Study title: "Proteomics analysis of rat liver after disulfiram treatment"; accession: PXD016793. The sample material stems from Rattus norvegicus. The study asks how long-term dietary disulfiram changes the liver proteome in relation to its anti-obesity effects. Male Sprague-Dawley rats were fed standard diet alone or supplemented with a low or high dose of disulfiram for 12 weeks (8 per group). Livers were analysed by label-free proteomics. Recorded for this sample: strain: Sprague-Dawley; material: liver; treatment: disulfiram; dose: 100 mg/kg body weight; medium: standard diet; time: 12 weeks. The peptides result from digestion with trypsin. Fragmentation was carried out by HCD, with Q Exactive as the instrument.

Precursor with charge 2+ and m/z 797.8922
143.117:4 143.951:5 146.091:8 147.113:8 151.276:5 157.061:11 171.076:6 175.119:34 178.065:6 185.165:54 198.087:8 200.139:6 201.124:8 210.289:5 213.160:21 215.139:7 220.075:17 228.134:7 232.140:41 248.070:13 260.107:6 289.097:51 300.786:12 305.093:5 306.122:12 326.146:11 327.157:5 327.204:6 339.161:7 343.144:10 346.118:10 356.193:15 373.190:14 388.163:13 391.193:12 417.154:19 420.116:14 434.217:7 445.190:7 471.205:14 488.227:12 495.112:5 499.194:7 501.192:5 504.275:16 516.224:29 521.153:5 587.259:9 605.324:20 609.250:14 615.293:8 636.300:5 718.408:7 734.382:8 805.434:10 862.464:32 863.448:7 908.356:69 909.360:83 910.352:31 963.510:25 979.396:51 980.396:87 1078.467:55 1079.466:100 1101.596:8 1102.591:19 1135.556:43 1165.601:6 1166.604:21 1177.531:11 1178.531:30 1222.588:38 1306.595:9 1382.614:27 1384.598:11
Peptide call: LVC(cam)SGDTGSLTLTDR
Confidence: confident
Mods: carbamidomethylation on C3
Monoisotopic mass: 1593.7668 Da
Matched intensity: 26%
Backbone bonds with an ion: 11 of 14
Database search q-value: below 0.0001
Precursor neutral mass: 1593.770 Da
Order not shown by the fragments: L1-V2, G5-D6, T13-D14
Marked peaks: y(1) (175.119); y(3) (391.193); y(4) (504.275); y(5) (605.324); y(6) (718.408); y(7) (805.434); y(8) (862.464); y(9) (963.510); y(11) (1135.556); y(12) (1222.588); y(13) (1382.614); b(2) (213.160); b(3) (373.190); a(2) (185.165); C(cam)SG internal (305.093); C(cam)SGD internal (420.116)
Likely interfering peptide: AGC(cam)QVVAPSDMMDGR [z=2] - y(2) (232.140); b(3) (289.097); b(4) (417.154); b(5) (516.224); y(5) (609.250); b(6) (615.293); y(8) (908.356); y(9) (979.396); y(10) (1078.467); y(11) (1177.531)